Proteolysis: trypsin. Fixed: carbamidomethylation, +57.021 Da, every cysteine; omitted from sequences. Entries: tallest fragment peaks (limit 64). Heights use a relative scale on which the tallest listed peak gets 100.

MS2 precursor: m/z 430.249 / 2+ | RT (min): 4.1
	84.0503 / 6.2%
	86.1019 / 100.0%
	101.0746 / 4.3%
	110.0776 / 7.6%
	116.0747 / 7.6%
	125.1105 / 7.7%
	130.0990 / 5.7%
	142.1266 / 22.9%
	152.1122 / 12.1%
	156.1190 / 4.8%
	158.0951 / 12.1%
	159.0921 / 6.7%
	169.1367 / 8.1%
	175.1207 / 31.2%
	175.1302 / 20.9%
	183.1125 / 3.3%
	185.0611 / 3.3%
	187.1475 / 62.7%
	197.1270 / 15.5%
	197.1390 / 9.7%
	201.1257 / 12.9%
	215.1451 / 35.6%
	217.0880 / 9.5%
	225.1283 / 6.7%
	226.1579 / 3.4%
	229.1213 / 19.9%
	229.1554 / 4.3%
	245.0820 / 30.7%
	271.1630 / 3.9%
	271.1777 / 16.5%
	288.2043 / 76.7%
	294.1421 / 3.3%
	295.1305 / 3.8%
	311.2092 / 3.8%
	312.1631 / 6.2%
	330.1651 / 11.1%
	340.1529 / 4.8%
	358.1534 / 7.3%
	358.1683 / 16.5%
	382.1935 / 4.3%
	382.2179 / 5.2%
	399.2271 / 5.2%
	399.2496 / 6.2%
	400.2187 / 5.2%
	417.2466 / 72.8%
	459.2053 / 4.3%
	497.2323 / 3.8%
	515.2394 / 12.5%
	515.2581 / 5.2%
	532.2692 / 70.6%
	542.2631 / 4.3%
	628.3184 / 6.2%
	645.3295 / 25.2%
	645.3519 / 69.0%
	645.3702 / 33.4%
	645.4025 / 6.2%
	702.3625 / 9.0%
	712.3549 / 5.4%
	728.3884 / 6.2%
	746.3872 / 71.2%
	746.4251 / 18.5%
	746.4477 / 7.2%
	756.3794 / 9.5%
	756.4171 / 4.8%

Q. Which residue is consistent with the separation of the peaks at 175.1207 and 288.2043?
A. The spacing comes out at 113.0836. That corresponds to leucine or isoleucine (L/I), residue mass 113.0841.

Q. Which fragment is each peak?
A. {"158.0951": "y1-NH3", "175.1207": "y1", "187.1475": "a2", "197.1270": "b2-H2O", "201.1257": "int(LD-CO)", "215.1451": "b2", "229.1213": "int(LD)", "245.0820": "int(DE)", "271.1777": "y2-NH3", "288.2043": "y2", "330.1651": "int(TLD)", "399.2271": "y3-H2O", "400.2187": "y3-NH3", "417.2466": "y3", "459.2053": "int(TLDE)", "515.2394": "y4-NH3", "532.2692": "y4", "628.3184": "y5-NH3", "645.3519": "y5", "728.3884": "y6-H2O", "746.3872": "y6"}

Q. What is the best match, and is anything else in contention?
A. LTLDEIR - almost certain

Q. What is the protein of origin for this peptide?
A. Glutamine synthetase (glnA, P94845, Helicobacter pylori), residues 409 to 415.